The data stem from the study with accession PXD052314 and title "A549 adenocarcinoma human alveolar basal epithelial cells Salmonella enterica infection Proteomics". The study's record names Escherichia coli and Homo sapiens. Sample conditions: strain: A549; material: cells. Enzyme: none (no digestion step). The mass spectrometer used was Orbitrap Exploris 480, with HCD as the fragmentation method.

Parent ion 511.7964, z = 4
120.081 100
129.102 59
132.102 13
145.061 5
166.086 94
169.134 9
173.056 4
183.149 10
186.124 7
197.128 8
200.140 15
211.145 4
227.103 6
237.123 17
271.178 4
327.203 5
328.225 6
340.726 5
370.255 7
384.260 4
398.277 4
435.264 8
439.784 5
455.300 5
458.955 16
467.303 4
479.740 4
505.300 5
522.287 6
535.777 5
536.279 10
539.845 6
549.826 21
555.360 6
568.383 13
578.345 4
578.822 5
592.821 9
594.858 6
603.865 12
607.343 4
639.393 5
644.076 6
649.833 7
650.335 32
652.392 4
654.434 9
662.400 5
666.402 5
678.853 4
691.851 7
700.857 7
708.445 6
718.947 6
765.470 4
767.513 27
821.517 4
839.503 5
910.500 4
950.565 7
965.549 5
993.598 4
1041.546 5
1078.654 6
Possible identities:
1) AKAVGKVIPELNGKLTGMAF (45%)
2) AKAVGKVLPELNGKLTGMAF (45%)
Leucine and isoleucine cannot be told apart here.
Measured neutral mass: 2043.156 Da
Fragment annotation, taking the likeliest candidate:
imm F 120.081
y1 166.086
int IP-CO 183.149
int GK 186.124
b2 200.140
int IP 211.145
int PE 227.103
y2 237.123
b3 271.178
b8++ 384.260
int GKVI 398.277
b6 555.360
b13++ 639.393
b7 654.434
b8 767.513
b10 993.598